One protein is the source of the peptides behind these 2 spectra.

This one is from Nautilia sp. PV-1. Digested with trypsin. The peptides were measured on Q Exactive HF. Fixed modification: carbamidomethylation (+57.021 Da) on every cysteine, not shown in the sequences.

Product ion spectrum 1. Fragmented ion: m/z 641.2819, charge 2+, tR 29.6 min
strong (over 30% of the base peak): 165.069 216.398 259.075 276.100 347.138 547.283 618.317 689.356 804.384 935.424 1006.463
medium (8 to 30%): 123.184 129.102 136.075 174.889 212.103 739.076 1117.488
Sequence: M[+15.9949]QAMDAATNNAK (confident)
Annotated peaks:
547.283  y5
618.317  y6
689.356  y7
804.384  y8
935.424  y9
1006.463  y10
276.100  b2
347.138  b3
129.102  y1-18
1117.488  y11-17
212.103  b2-64
259.075  b2-17

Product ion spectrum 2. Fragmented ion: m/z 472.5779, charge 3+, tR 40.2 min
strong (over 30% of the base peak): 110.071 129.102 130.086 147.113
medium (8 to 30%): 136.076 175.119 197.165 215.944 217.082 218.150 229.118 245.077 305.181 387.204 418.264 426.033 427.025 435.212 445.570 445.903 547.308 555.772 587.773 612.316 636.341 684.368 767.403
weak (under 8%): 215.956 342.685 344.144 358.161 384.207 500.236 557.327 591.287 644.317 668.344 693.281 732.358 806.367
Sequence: KIDEVM[+15.9949]HEISAK (confident)
Annotated peaks:
147.113  y1
218.150  y2
305.181  y3
418.264  y4
547.308  y5
684.368  y6
342.685  y6^2
587.773  y10^2
644.317  y11^2
732.358  b6
435.212  b7^2
129.102  y1-18
130.086  y1-17
767.403  y7-64
555.772  y10-64^2
612.316  y11-64^2
344.144  int. DEV
358.161  int. IDE
110.071  imm. H

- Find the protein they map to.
  ATP synthase gamma chain (atpG, B9L7Y6, Nautilia profundicola).

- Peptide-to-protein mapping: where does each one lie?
  KIDEVMHEISAK (48-59), MQAMDAATNNAK (247-258).

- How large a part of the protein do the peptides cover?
  A total of 24 of 292 residues (8%).